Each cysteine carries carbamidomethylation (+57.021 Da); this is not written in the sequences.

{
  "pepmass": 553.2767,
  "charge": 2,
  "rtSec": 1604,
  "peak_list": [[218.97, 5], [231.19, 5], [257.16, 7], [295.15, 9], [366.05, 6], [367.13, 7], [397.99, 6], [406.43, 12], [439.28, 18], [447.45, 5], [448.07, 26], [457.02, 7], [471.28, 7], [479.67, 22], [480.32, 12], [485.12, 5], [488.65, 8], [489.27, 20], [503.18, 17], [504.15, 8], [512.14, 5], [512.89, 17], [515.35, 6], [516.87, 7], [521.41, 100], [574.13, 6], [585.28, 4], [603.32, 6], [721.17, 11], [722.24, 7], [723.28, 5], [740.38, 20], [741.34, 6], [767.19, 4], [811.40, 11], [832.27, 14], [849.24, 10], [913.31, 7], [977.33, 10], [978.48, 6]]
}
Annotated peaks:
- y2, 295.15
- y3, 366.05
- y4, 503.18
- y5, 574.13
- y6, 721.17
- y7, 849.24
- y8, 977.33
- y8^2, 489.27
- b2, 257.16
- b5, 603.32
- b6, 740.38
- b7, 811.40
- b7^2, 406.43
- b8^2, 479.67
- y4-H2O, 485.12
- y7-NH3, 832.27
- b3-H2O, 367.13
- b4-NH3, 515.35
- b5-H2O, 585.28
- y4 M+1, 504.15
- b6 M+1, 741.34
- y8 M+1, 978.48
Top candidate: KKQFAHAM[Oxidation]E, 99%
Chemical formula: C48H76N14O14S
Precursor mass error: +0.2 ppm
Matched intensity: 47%
Bonds covered: 8 of 8
Protein: ATP-dependent 6-phosphofructokinase (pfk1, O42938)
Protein positions: 544-552
Species: Schizosaccharomyces pombe

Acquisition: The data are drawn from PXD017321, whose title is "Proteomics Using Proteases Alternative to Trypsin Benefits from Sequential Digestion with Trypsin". Species: Schizosaccharomyces pombe OY26. Sample conditions: strain: oy26; material: whole cell lysate; extract: in-gel digest with GluC. The sample was digested using Glu-C. Spectra from LTQ Orbitrap Elite, fragmentation method CID. Fragment tolerance: 0.5 m/z.